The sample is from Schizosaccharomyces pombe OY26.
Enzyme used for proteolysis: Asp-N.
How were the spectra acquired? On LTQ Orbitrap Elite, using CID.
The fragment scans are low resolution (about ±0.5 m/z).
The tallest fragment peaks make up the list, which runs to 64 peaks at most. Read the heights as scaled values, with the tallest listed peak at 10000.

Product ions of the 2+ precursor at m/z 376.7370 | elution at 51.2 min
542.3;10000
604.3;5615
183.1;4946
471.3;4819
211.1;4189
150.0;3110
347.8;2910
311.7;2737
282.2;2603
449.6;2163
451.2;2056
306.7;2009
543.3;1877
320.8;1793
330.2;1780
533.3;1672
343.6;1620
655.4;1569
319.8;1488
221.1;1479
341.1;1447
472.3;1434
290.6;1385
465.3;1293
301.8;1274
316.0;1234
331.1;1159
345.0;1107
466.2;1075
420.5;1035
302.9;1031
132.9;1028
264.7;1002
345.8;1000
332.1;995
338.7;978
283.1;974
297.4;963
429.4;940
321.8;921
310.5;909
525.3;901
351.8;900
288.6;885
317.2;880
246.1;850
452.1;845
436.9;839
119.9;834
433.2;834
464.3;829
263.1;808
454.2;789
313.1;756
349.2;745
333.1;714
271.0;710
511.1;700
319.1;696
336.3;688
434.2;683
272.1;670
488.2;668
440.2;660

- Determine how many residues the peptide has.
  The peptide is 7 residues long.

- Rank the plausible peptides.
  PLAPKLN
Confidence in the match: 0.98
Other candidates: none

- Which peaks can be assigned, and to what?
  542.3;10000 [y5+]
604.3;5615 [?]
183.1;4946 [a2+]
471.3;4819 [y4+]
211.1;4189 [b2+]
150.0;3110 [?]
347.8;2910 [?]
311.7;2737 [?]
282.2;2603 [b3+]
449.6;2163 [?]
451.2;2056 [?]
306.7;2009 [?]
543.3;1877 [y5+ isotope]
320.8;1793 [?]
330.2;1780 [?]
533.3;1672 [?]
343.6;1620 [?]
655.4;1569 [y6+]
319.8;1488 [?]
221.1;1479 [?]
341.1;1447 [?]
472.3;1434 [y4+ isotope]
290.6;1385 [?]
465.3;1293 [?]
301.8;1274 [?]
316.0;1234 [?]
331.1;1159 [?]
345.0;1107 [?]
466.2;1075 [?]
420.5;1035 [?]
302.9;1031 [?]
132.9;1028 [y1+]
264.7;1002 [?]
345.8;1000 [?]
332.1;995 [?]
338.7;978 [?]
283.1;974 [?]
297.4;963 [?]
429.4;940 [?]
321.8;921 [?]
310.5;909 [?]
525.3;901 [?]
351.8;900 [?]
288.6;885 [?]
317.2;880 [?]
246.1;850 [y2+]
452.1;845 [?]
436.9;839 [?]
119.9;834 [?]
433.2;834 [?]
464.3;829 [?]
263.1;808 [?]
454.2;789 [y4-NH3+]
313.1;756 [?]
349.2;745 [?]
333.1;714 [?]
271.0;710 [?]
511.1;700 [?]
319.1;696 [?]
336.3;688 [?]
434.2;683 [?]
272.1;670 [?]
488.2;668 [?]
440.2;660 [?]

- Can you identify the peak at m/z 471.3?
  The annotation at m/z 471.3 is y4+, which stands for the last 4 residues (PKLN), charge 1+.

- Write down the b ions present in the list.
  b2 and b3.

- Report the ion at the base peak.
  Identity of m/z 542.3: y5+ - the last 5 residues (APKLN), charge 1+.